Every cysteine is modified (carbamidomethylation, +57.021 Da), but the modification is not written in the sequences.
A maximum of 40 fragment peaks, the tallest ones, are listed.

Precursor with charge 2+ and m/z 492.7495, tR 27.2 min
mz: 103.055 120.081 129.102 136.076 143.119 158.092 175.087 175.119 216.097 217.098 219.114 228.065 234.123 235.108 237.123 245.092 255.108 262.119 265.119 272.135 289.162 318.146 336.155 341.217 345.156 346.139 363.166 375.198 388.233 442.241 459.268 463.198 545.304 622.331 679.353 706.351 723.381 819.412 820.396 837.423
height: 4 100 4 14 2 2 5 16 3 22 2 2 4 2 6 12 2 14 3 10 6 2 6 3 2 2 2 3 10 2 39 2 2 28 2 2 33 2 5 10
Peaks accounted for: 175.119 -> y1+ +R, 289.162 -> y2+ +N, 388.233 -> y3+ +V, 459.268 -> y4+ +A, 622.331 -> y5+ +Y, 723.381 -> y6+ +T, 837.423 -> y7+ +N, 262.119 -> b2+ +FN, 363.166 -> b3+ +T, 158.092 -> y1-NH3+, 272.135 -> y2-NH3+, 442.241 -> y4-NH3+, 706.351 -> y6-NH3+, 819.412 -> y7-H2O+, 820.396 -> y7-NH3+, 245.092 -> b2-NH3+, 345.156 -> b3-H2O+, 346.139 -> b3-NH3+, 234.123 -> a2+, 216.097 -> internal NT, 235.108 -> internal YA, 237.123 -> internal TY-CO, 265.119 -> internal TY, 318.146 -> internal TYA-H2O, 336.155 -> internal TYA, 120.081 -> imm(F), 136.076 -> imm(Y)
Sequence: FNTYAVNR (prob. 0.99)
Modifications: none | Protein: RNA polymerase sigma factor WhiG (fliA, S5ZYF3) | Residues: 81-88 | Neutral mass: 983.484 Da | Order not fixed by the main ion series: none

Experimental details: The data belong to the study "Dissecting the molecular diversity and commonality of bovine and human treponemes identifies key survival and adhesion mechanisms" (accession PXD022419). Proteins were proteolysed with trypsin. The experiment used Q Exactive as its mass spectrometer.